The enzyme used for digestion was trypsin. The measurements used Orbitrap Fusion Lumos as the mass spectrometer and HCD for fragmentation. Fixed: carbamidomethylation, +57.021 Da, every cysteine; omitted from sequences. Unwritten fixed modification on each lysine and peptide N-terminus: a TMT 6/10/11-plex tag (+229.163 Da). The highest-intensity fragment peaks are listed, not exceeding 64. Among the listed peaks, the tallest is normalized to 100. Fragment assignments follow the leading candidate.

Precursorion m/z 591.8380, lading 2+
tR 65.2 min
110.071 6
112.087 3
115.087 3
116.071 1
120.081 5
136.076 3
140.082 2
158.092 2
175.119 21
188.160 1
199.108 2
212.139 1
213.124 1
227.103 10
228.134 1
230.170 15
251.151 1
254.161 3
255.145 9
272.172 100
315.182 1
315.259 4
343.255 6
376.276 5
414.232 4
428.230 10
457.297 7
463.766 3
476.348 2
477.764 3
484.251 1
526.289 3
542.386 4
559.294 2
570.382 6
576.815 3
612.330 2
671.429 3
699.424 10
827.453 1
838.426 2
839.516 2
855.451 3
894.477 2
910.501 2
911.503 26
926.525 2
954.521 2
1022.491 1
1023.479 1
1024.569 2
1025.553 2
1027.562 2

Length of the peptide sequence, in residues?
Number of residues: 8.

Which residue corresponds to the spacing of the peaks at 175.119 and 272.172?
The spacing comes out at 97.053. That corresponds to proline (P), residue mass 97.053.

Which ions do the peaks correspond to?
175.119 -> y1, 272.172 -> y2, 484.251 -> y4, 343.255 -> b1, 457.297 -> b2, 570.382 -> b3, 699.424 -> b4, 911.503 -> b6, 158.092 -> y1-NH3, 254.161 -> y2-H2O, 255.145 -> y2-NH3, 894.477 -> b6-NH3, 315.259 -> a1, 542.386 -> a3, 671.429 -> a4, 199.108 -> int(EP-CO), 227.103 -> int(EP), 228.134 -> int(NL), 112.087 -> imm(R-NH3), 230.170 -> whole tag

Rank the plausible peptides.
LNLEPDPR
Certainty: 0.99

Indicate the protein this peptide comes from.
Outer envelope membrane protein (Synpcc7942_0928, Q31PR1), residues 337 to 344; number of other genes with the same peptide: 1.